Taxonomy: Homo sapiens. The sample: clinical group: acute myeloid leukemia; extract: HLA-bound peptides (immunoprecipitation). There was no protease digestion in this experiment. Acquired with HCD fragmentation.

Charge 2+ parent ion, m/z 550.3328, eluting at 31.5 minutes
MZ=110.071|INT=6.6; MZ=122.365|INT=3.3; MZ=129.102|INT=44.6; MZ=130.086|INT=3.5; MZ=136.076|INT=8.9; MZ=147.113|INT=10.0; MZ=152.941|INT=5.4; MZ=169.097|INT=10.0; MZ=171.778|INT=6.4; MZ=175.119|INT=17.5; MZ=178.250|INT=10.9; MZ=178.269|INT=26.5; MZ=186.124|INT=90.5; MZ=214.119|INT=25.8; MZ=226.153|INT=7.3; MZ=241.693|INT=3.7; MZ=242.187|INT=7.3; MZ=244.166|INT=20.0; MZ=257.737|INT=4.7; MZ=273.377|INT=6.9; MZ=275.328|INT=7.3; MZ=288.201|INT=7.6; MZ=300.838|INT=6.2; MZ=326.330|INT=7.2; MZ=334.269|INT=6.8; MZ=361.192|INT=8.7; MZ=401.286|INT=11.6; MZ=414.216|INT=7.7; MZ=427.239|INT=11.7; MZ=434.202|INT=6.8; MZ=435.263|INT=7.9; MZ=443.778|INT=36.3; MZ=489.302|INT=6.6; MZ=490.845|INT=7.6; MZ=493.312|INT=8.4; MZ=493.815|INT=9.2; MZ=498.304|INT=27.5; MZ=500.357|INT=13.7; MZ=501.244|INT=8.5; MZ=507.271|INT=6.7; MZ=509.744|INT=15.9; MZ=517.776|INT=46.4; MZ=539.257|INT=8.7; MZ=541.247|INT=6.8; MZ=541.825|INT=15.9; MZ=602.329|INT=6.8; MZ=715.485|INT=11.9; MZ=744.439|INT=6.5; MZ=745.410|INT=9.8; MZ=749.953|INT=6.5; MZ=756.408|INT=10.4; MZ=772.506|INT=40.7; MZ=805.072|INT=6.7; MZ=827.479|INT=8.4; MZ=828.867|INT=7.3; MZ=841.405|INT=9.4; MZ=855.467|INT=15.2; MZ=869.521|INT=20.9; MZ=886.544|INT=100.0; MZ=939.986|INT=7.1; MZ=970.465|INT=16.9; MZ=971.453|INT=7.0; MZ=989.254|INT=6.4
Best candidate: NVNGSKVIIR (prob. 0.99)
PTMs: none; Calculated mass: 1098.6509 Da; Intensity explained: 45%; Bond coverage: 8 of 9; Protein's organism: Homo sapiens
Annotation:
MZ=110.071|INT=6.6 none; MZ=122.365|INT=3.3 none; MZ=129.102|INT=44.6 none; MZ=130.086|INT=3.5 none; MZ=136.076|INT=8.9 none; MZ=147.113|INT=10.0 none; MZ=152.941|INT=5.4 none; MZ=169.097|INT=10.0 none; MZ=171.778|INT=6.4 none; MZ=175.119|INT=17.5 y1; MZ=178.250|INT=10.9 none; MZ=178.269|INT=26.5 none; MZ=186.124|INT=90.5 a2; MZ=214.119|INT=25.8 b2; MZ=226.153|INT=7.3 none; MZ=241.693|INT=3.7 none; MZ=242.187|INT=7.3 none; MZ=244.166|INT=20.0 none; MZ=257.737|INT=4.7 none; MZ=273.377|INT=6.9 none; MZ=275.328|INT=7.3 none; MZ=288.201|INT=7.6 y2; MZ=300.838|INT=6.2 none; MZ=326.330|INT=7.2 none; MZ=334.269|INT=6.8 none; MZ=361.192|INT=8.7 none; MZ=401.286|INT=11.6 y3; MZ=414.216|INT=7.7 none; MZ=427.239|INT=11.7 none; MZ=434.202|INT=6.8 none; MZ=435.263|INT=7.9 y8-NH3++; MZ=443.778|INT=36.3 y8++; MZ=489.302|INT=6.6 none; MZ=490.845|INT=7.6 none; MZ=493.312|INT=8.4 y9++; MZ=493.815|INT=9.2 y9++ M+1; MZ=498.304|INT=27.5 none; MZ=500.357|INT=13.7 y4; MZ=501.244|INT=8.5 none; MZ=507.271|INT=6.7 none; MZ=509.744|INT=15.9 none; MZ=517.776|INT=46.4 none; MZ=539.257|INT=8.7 none; MZ=541.247|INT=6.8 none; MZ=541.825|INT=15.9 parent-NH3++; MZ=602.329|INT=6.8 none; MZ=715.485|INT=11.9 y6; MZ=744.439|INT=6.5 none; MZ=745.410|INT=9.8 none; MZ=749.953|INT=6.5 none; MZ=756.408|INT=10.4 none; MZ=772.506|INT=40.7 y7; MZ=805.072|INT=6.7 none; MZ=827.479|INT=8.4 none; MZ=828.867|INT=7.3 none; MZ=841.405|INT=9.4 none; MZ=855.467|INT=15.2 none; MZ=869.521|INT=20.9 y8-NH3; MZ=886.544|INT=100.0 y8; MZ=939.986|INT=7.1 none; MZ=970.465|INT=16.9 none; MZ=971.453|INT=7.0 none; MZ=989.254|INT=6.4 none